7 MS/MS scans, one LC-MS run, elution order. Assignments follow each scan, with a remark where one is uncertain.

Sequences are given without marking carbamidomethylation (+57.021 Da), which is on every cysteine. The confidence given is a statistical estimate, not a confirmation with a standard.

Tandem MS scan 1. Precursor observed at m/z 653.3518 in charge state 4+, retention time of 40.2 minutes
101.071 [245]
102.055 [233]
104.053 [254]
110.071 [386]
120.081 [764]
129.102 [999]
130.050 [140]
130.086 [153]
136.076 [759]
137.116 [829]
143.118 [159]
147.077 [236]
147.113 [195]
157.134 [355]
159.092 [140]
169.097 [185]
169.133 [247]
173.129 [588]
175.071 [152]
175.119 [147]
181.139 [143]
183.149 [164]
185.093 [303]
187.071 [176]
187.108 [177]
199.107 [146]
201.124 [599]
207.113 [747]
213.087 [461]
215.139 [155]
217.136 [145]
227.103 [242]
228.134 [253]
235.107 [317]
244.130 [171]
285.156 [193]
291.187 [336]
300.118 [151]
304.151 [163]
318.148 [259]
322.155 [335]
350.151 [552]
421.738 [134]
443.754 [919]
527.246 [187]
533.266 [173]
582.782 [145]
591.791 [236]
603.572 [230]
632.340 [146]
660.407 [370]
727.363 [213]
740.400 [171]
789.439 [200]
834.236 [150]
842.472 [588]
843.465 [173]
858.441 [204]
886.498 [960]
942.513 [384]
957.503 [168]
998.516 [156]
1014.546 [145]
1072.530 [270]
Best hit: ISPDSGGLPERSVSLTGAPESVQKAK, good, 90%
Fragment matches: y1 = 147.113 | y6 = 660.407 | y8 = 886.498 | y8++ = 443.754 | y18++ = 942.513 | b2 = 201.124 | b8 = 727.363 | y1-H2O = 129.102 | y1-NH3 = 130.086 | a2 = 173.129 | int. GGL = 228.134 | int. SPD = 300.118 | int. PDSGGL = 527.246 | Q immonium = 101.071 | E immonium = 102.055

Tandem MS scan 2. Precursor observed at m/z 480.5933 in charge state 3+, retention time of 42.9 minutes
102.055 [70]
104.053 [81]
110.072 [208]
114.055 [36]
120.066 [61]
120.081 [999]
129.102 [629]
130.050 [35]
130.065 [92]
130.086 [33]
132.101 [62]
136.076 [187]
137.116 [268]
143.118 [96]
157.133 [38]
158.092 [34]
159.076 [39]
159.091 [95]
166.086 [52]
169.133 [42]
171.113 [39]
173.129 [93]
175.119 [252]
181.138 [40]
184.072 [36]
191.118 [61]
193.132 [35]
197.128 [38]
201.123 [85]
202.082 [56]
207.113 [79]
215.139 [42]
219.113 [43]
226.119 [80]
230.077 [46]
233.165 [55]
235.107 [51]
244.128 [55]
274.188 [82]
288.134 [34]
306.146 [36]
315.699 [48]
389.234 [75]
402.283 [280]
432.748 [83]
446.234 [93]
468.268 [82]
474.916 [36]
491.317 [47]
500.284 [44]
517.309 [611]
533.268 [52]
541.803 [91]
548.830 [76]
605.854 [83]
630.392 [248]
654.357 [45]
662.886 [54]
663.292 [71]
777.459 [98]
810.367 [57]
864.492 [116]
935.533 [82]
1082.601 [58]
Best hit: NN(deam)KFASFIDKVR, tentative, 55%; else N(deam)NKFASFIDKVR, tentative, 45%
Fragment matches (first sequence): y1 = 175.119 | y2 = 274.188 | y3 = 402.283 | y4 = 517.309 | y5 = 630.392 | y5++ = 315.699 | y6 = 777.459 | y6++ = 389.234 | y7 = 864.492 | y7++ = 432.748 | y8 = 935.533 | y8++ = 468.268 | y9 = 1082.601 | y9++ = 541.803 | y10++ = 605.854 | b2 = 230.077 | y1-NH3 = 158.092 | y3-NH3++ = 193.132 | y4-NH3 = 500.284 | y11-H2O++ = 654.357 | a2 = 202.082 | precursor-NH3+++ = 474.916 | int. AS = 159.076 | int. FA-CO = 191.118 | int. SF-CO = 207.113 | int. FA = 219.113 | int. SF = 235.107 | int. N(deam)K = 244.128 | int. FAS-H2O = 288.134 | int. FAS = 306.146 | F immonium = 120.081

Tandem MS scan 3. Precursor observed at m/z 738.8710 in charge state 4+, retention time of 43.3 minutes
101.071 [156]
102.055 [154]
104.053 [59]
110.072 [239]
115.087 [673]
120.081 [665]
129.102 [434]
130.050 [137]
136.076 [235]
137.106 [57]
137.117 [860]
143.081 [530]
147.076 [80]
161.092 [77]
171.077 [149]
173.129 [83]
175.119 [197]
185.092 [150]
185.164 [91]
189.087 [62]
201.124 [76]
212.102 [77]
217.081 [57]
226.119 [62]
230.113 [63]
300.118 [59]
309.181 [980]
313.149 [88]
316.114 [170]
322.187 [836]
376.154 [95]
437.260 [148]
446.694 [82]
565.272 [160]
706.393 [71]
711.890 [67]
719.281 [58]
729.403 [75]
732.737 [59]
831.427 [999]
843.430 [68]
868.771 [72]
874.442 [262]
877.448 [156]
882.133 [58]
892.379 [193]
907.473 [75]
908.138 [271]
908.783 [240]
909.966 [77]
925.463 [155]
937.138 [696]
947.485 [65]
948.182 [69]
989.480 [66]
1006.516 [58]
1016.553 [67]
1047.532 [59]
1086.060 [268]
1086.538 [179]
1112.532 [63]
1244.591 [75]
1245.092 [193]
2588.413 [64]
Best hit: AASTEPQGPRPVLGRESVQVPDDQDFR as its M+1 isotope, fair, 75%; else AASTEPQGPRPVLGRESVQ(deam)VPDDQDFR, speculative, 5%; else AASTEPQ(deam)GPRPVLGRESVQVPDDQDFR, speculative, 5%
Fragment matches (first sequence): y1 = 175.119 | y2 = 322.187 | y4 = 565.272 | y7 = 892.379 | y7++ = 446.694 | y22+++ = 831.427 | y23+++ = 874.442 | y25+++ = 937.138 | b2 = 143.081 | b3 = 230.113 | b3-H2O = 212.102 | b4-H2O = 313.149 | a2 = 115.087 | int. ST-CO = 161.092 | int. ST-H2O = 171.077 | int. ST = 189.087 | int. ES = 217.081 | int. PQ = 226.119 | Q immonium = 101.071 | E immonium = 102.055 | F immonium = 120.081

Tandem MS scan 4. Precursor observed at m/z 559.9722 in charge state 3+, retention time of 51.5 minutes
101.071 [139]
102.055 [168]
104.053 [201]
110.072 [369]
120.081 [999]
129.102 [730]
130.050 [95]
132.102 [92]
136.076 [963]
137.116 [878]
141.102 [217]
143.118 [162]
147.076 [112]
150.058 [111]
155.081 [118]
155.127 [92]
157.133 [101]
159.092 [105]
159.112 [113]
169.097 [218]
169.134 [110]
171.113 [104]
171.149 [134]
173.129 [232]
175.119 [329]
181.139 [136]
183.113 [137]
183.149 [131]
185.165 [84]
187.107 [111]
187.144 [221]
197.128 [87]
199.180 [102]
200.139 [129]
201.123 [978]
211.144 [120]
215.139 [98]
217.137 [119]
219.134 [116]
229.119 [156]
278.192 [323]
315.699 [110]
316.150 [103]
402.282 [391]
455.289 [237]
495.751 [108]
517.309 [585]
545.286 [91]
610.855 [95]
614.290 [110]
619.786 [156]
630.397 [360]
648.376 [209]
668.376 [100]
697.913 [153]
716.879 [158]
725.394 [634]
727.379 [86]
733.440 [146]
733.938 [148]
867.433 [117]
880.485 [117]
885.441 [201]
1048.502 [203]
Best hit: N(deam)LNDRLASYLDKVR, firm, 99%
Fragment matches: y1 = 175.119 | y3 = 402.282 | y4 = 517.309 | y5 = 630.397 | y5++ = 315.699 | y7 = 880.485 | y10++ = 610.855 | y11++ = 668.376 | y12++ = 725.394 | b2 = 229.119 | b5 = 614.290 | b6 = 727.379 | b8 = 885.441 | b9 = 1048.502 | y12-NH3++ = 716.879 | b8-H2O = 867.433 | a2 = 201.123 | Y immonium = 136.076

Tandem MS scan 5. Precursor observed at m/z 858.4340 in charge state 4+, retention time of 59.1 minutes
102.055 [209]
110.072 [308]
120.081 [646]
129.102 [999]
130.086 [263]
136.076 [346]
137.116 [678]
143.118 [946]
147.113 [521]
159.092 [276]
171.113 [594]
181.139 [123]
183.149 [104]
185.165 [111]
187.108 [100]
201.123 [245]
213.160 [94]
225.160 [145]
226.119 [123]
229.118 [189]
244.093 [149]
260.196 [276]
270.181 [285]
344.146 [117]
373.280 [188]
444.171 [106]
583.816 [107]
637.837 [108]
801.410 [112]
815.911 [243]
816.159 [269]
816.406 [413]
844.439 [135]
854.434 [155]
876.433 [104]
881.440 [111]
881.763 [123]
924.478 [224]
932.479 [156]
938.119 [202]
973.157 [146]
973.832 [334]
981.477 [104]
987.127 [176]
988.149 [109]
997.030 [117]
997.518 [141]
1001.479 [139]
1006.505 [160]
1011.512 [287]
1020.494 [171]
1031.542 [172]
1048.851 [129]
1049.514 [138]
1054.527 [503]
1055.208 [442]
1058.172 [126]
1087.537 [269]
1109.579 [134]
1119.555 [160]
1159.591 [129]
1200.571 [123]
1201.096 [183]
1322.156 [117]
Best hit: GLVEDFKNKYEDEINKRTEMENEFVLIK, good, 90%
Fragment matches: y1 = 147.113 | y2 = 260.196 | y3 = 373.280 | y16++ = 997.030 | y17++ = 1054.527 | y19++ = 1200.571 | y21+++ = 881.440 | y23+++ = 973.157 | y24+++ = 1011.512 | y26+++ = 1087.537 | y26++++ = 815.911 | b2 = 171.113 | b3 = 270.181 | b9 = 1031.542 | b23+++ = 938.119 | b24+++ = 987.127 | y1-H2O = 129.102 | y1-NH3 = 130.086 | a2 = 143.118 | int. LV-CO = 185.165 | int. VE-CO = 201.123 | int. LV = 213.160 | int. VE = 229.118 | int. EN = 244.093 | int. VED = 344.146 | E immonium = 102.055 | F immonium = 120.081 | Y immonium = 136.076 | y26++++ M+1 = 816.159 | y26++++ M+2 = 816.406

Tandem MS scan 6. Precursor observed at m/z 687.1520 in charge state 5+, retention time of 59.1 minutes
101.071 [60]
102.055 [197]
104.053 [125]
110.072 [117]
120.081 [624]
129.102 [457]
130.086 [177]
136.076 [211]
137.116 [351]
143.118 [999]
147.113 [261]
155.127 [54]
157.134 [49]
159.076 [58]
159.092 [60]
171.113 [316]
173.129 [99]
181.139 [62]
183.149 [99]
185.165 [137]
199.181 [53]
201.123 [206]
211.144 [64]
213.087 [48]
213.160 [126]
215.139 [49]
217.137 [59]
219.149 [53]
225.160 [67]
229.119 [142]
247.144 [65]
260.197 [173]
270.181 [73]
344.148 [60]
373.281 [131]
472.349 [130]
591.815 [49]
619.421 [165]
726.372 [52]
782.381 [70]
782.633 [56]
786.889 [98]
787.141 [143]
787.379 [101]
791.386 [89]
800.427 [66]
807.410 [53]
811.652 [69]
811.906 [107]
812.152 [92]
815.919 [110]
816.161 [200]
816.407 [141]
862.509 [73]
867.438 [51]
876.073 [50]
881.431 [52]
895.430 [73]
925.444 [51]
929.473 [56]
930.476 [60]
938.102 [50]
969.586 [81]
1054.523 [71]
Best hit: GLVEDFKNKYEDEINKRTEMENEFVLIK as its M+1 isotope, good, 85%
Fragment matches: y1 = 147.113 | y2 = 260.197 | y3 = 373.281 | y4 = 472.349 | y5 = 619.421 | y7 = 862.509 | b2 = 171.113 | b3 = 270.181 | b23+++ = 938.102 | y1-H2O = 129.102 | y1-NH3 = 130.086 | a2 = 143.118 | int. LV-CO = 185.165 | int. VE-CO = 201.123 | int. LV = 213.160 | int. FV-CO = 219.149 | int. VE = 229.119 | int. FV = 247.144 | int. VED = 344.148 | E immonium = 102.055 | M immonium = 104.053 | F immonium = 120.081 | Y immonium = 136.076

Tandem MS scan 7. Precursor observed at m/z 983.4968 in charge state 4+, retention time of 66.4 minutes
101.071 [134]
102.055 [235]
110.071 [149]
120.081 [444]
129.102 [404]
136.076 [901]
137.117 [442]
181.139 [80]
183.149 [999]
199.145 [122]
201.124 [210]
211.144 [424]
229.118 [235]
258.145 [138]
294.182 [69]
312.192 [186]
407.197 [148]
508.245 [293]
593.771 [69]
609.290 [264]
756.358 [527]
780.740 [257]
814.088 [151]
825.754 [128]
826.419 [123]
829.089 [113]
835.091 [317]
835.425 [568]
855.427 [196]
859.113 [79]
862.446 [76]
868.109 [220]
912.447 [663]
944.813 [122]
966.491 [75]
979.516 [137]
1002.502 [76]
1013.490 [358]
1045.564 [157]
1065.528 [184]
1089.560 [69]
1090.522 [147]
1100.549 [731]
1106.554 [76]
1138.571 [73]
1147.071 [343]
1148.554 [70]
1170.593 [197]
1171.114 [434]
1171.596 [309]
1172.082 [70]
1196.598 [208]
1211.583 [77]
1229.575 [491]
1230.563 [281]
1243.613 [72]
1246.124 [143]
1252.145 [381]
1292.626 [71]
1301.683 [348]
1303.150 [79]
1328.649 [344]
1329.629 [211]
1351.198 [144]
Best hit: PITIFQERDPSKIKWGDAGAEYVVESTGVFTTMEK as its M+1 isotope, good, 90%
Fragment matches: y3 = 407.197 | y4 = 508.245 | y5 = 609.290 | y6 = 756.358 | y7 = 855.427 | y8 = 912.447 | y9 = 1013.490 | y10 = 1100.549 | y11 = 1229.575 | y12 = 1328.649 | b2 = 211.144 | b3 = 312.192 | b21++ = 1170.593 | b21+++ = 780.740 | b22++ = 1252.145 | b22+++ = 835.091 | b23++ = 1301.683 | b23+++ = 868.109 | b24++ = 1351.198 | y1-H2O = 129.102 | y2-H2O = 258.145 | y11-H2O = 1211.583 | b3-H2O = 294.182 | b22-NH3++ = 1243.613 | a2 = 183.149 | int. VV = 199.145 | int. VE-CO = 201.124 | int. VE = 229.118 | Q immonium = 101.071 | E immonium = 102.055 | F immonium = 120.081 | Y immonium = 136.076 | b22+++ M+1 = 835.425

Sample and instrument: Sample from Homo sapiens. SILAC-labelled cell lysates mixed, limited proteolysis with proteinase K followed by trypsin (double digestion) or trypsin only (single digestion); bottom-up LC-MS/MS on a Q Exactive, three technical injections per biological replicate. The sample: strain: MCF-7; material: cell lysate; method: SILAC, Q Exactive; silac pair: MCF-7 vs MCF-7 control. Precursor fragmentation: HCD.